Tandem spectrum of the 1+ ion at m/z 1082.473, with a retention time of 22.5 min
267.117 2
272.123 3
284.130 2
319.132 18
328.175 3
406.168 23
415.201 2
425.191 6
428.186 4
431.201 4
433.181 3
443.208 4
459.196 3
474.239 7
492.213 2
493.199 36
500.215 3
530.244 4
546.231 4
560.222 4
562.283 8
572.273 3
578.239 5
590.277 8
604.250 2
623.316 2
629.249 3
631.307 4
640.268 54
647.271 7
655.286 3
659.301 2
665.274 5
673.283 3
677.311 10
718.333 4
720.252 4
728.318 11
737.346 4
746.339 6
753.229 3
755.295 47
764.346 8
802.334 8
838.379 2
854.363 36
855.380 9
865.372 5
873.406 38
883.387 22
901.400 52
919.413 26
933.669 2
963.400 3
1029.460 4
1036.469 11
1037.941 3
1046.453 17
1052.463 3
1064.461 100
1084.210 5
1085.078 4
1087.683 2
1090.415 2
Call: EVVDFSSHY
Match probability: 99%
Close rivals: n/a
Theoretical neutral mass: 1081.4716 Da | Protein match: F-box/LRR-repeat protein 4 (FBXL4, Q9UKA2) | Residues: 57-65 | Residues whose order the peaks leave open: E1-V2
Peaks accounted for: 319.132: y(2), 406.168: y(3), 443.208: b(4), 459.196: int. FSSH, 493.199: y(4), 562.283: a(5), 572.273: b(5)-H2O, 590.277: b(5), 640.268: y(5), 659.301: b(6)-H2O, 677.311: b(6), 746.339: b(7)-H2O, 755.295: y(6), 764.346: b(7), 854.363: y(7), 855.380: y(7) isotope, 873.406: a(8), 883.387: b(8)-H2O, 901.400: b(8), 1064.461: p-H2O

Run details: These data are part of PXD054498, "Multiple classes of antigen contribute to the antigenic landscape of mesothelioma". Species of origin: Homo sapiens. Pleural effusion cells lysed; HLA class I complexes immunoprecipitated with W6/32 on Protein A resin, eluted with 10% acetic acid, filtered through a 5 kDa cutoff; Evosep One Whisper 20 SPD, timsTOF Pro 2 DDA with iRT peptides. Recorded for this sample: material: pleural effusion cells; clinical group: epithelioid malignant pleural mesothelioma; extract: HLA class I peptides (W6/32 immunoprecipitation). Which protease was used? None; the peptides were measured undigested. Mass spectrometer: Bruker Daltonics timsTOF series.